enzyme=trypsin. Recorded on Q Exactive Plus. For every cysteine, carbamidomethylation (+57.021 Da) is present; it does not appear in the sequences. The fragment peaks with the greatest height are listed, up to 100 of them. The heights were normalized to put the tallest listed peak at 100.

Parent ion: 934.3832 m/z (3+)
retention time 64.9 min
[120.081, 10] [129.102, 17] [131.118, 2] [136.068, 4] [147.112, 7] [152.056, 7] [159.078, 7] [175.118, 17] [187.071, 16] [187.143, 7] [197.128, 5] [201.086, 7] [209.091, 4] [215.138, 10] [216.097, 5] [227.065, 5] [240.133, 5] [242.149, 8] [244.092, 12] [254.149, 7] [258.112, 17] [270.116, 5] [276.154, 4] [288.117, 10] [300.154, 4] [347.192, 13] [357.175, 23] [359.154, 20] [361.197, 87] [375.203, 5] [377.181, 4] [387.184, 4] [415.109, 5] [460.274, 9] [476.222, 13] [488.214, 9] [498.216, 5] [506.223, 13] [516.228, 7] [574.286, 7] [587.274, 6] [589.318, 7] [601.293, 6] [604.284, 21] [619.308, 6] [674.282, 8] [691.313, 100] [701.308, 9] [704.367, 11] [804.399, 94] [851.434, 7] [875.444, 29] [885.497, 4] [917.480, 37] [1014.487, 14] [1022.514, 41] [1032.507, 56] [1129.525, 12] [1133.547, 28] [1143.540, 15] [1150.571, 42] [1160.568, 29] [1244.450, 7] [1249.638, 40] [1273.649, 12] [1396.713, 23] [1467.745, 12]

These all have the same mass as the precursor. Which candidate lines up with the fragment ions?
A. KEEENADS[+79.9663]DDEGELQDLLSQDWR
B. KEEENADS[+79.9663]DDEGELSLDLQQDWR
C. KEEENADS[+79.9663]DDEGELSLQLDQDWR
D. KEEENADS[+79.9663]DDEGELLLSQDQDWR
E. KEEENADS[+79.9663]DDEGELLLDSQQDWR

A (KEEENADS[+79.9663]DDEGELQDLLSQDWR).

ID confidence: 0.99
Identified fragments:
159.078  int(AD-CO)
175.118  y1
187.071  int(AD)
216.097  int(SQ)
240.133  b2-H2O
242.149  int(LQ)
244.092  int(EN)
300.154  int(GEL)
357.175  int(LQD)
361.197  y2
387.184  b3
476.222  y3
498.216  b4-H2O
516.228  b4
604.284  y4
674.282  y5-NH3
691.313  y5
701.308  b6
804.399  y6
917.480  y7
1032.507  y8
1143.540  y9-NH3
1160.568  y9
1244.450  b11-H3PO4
1273.649  y10